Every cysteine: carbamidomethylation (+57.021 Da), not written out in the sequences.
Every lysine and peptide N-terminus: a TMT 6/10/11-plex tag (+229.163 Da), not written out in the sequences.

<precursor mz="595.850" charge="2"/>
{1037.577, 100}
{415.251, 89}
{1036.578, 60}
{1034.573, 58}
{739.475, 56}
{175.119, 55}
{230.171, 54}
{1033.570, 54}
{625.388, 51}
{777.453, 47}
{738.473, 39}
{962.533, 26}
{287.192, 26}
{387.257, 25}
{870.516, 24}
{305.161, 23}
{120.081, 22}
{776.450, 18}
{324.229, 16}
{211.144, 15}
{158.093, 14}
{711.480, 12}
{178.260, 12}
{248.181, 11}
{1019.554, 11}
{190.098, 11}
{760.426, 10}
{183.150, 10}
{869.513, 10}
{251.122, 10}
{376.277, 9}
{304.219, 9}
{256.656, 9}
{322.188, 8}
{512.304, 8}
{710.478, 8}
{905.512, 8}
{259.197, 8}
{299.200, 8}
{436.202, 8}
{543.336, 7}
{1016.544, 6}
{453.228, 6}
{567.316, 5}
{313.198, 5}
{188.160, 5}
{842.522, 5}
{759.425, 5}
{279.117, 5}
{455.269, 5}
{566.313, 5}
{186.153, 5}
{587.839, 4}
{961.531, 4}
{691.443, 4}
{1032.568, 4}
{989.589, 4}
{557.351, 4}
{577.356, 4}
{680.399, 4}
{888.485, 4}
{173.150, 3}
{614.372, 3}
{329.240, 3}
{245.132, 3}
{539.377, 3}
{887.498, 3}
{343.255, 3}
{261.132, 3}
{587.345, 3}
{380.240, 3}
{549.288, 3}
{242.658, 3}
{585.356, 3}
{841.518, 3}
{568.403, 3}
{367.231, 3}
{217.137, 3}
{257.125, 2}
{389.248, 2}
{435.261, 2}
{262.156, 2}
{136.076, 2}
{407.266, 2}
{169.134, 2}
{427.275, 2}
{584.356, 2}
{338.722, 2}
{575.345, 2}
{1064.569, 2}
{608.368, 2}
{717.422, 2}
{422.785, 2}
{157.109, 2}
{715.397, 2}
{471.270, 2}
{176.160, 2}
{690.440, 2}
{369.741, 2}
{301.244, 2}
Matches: {"GQPLLMFR": "99%"}
Mods: only the fixed ones; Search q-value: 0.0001; Species: Cricetulus griseus; Precursor neutral mass: 1189.685 Da; Order taken from the database: none
Annotated peaks: immonium F 120.08, y_1-H2O 157.11, y_1-NH3 158.09, y_1 175.12, intact tag 230.17, a_1 259.20, b_1 287.19, y_2-NH3 305.16, y_2 322.19, internal-PLL 324.23, a_2 387.26, b_2 415.25, y_3-NH3 436.20, y_3 453.23, internal-PLLM 455.27, b_3 512.30, y_4-NH3 549.29, y_4 566.31, b_4-NH3 608.37, b_4 625.39, a_5 710.48, b_5 738.47, y_6-NH3 759.43, y_6 776.45, a_6 841.52, b_6 869.51

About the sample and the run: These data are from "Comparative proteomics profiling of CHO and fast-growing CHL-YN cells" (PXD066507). Derived from Cricetulus griseus. Conditions of this sample: tmt channels: CHO-K1-IgG cells, CHL-YN-IgG cells, lung tissue (triplicates); fraction: 24. Proteins were subjected to digestion with trypsin. Note that the data were acquired on Orbitrap Fusion Lumos with HCD fragmentation.